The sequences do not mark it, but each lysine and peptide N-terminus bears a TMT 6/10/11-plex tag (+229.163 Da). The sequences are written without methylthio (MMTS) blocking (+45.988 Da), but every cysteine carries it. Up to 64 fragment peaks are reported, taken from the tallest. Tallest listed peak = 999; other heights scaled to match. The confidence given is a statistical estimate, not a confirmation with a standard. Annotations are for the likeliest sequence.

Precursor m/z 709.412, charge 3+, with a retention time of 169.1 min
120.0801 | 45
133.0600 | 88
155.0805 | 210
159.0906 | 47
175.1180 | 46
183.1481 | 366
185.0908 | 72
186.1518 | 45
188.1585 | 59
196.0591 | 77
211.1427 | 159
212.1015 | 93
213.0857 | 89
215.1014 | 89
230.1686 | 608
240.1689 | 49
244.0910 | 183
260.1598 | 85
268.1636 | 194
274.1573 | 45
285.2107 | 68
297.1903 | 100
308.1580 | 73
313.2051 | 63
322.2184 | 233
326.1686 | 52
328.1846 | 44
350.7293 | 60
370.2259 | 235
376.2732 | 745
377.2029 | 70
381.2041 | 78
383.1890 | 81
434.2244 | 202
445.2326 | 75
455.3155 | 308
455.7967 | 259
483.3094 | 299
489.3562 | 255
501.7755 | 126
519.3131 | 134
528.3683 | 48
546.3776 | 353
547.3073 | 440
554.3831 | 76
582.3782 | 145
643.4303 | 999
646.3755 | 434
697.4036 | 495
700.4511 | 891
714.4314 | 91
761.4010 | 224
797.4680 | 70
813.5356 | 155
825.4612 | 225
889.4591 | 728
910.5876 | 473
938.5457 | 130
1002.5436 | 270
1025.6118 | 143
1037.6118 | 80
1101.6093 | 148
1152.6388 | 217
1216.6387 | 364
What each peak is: 643.4303 -> y4+, 700.4511 -> y5+, 376.2732 -> y1+, 889.4591 -> b6+, 230.1686 -> whole tag, 697.4036 -> b5-CH4SO+, 910.5876 -> y7+, 547.3073 -> b3+, 646.3755 -> b4+, 183.1481 -> internal-PL-CO, 1216.6387 -> b9+, 546.3776 -> y3+, 483.3094 -> b3-CH4SO+, 1002.5436 -> b7+, 455.7967 -> y7++, 489.3562 -> y2+, 370.2259 -> b2-CH4SO+, 322.2184 -> y4++, 825.4612 -> b6-CH4SO+, 761.4010 -> b5+, 1152.6388 -> b9-CH4SO+, 155.0805 -> internal-GP, 434.2244 -> b2+, 268.1636 -> internal-PLG, 244.0910 -> internal-DQ, 211.1427 -> internal-PL, 813.5356 -> y6+, 1101.6093 -> b8+, 582.3782 -> b4-CH4SO+, 1025.6118 -> y8+, 519.3131 -> a3+, 938.5457 -> b7-CH4SO+, 212.1015 -> internal-GPG, 213.0857 -> internal-DP, 215.1014 -> internal-VD, 383.1890 -> internal-DPLG, 1037.6118 -> b8-CH4SO+, 185.0908 -> internal-DP-CO, 377.2029 -> b1+, 350.7293 -> y5++, 326.1686 -> internal-DPL, 528.3683 -> y3-H2O+, 328.1846 -> internal-LVD
Possible identities:
- M[Oxidation]GLVDQLVDPLGPGIK - 99%
Mods: oxidation on M1
Calculated mass: 2125.2223 Da
Bond coverage: 15 of 15
Neutral mass: 2125.214 Da
Order not fixed by the main ion series: none

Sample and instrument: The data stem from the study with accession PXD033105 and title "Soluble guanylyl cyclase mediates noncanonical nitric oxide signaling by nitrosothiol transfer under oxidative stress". Organisms in this study: Mus musculus and Rattus norvegicus. Peptides were produced with trypsin as the protease. Instrument: Q Exactive HF.